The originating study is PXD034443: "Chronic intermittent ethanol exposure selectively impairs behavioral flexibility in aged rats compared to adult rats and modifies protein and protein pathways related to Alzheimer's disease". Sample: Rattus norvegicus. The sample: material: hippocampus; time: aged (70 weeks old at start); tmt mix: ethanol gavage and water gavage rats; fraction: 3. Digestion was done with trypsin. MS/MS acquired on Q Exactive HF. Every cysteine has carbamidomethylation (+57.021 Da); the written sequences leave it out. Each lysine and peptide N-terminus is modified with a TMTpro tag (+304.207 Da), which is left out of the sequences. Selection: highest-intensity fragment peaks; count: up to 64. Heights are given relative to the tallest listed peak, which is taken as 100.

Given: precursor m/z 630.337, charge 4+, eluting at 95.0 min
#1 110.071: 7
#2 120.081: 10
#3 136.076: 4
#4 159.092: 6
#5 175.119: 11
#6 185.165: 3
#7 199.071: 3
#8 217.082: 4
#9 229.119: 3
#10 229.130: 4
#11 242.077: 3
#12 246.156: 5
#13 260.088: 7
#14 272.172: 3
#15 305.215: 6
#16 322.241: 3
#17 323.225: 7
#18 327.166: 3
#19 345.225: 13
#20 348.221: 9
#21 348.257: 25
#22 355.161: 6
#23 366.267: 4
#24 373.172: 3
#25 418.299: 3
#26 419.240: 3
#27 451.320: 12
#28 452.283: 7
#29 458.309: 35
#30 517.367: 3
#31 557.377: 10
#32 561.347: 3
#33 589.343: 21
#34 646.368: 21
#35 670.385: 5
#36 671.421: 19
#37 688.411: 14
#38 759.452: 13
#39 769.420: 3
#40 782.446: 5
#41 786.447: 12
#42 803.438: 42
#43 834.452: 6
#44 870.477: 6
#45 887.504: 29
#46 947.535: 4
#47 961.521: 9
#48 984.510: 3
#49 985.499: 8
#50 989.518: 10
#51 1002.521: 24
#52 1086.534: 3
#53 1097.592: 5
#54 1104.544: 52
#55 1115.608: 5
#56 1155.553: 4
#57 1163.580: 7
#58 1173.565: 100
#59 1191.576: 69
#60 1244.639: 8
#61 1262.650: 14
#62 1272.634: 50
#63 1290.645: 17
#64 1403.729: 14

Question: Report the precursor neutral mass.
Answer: 2517.319 Da, found by subtracting 1.00728 from the m/z and multiplying the difference by 4.

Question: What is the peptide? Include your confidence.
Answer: FHVDWDSVLIDTDNVIVAR (confident, 99%)

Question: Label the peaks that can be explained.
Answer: Imm-H (110.07), Imm-F (120.08), Imm-W (159.09), y1 (175.12), DT-H2O internal (199.07), DT internal (217.08), ID internal (229.12), y2-NH3 (229.13), y2 (246.16), cleaved tag (305.22), y3 (345.23), b1 (452.28), y4 (458.31), y5 (557.38), a2 (561.35), b2 (589.34), y6 (671.42), b3 (688.41), y7-NH3 (769.42), y7 (786.45), b4 (803.44), a5 (961.52), y9-H2O (984.51), y9-NH3 (985.50), b5 (989.52), y9 (1002.52), b6-H2O (1086.53), y10-H2O (1097.59), b6 (1104.54), y10 (1115.61), a7 (1163.58), b7-H2O (1173.57), b7 (1191.58), a8 (1262.65), b8-H2O (1272.63), b8 (1290.65), b9 (1403.73)

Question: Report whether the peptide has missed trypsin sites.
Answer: It has none.

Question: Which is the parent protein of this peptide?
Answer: Inactive dipeptidyl peptidase 10 (Dpp10, Q6Q629), residues 580 to 598.

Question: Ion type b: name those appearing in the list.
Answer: b1, b2, b3, b4, b5, b6, b7, b8 and b9.

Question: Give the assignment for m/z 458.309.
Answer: mz=458.309; ion=y4; description=the last 4 residues (IVAR), charge 1+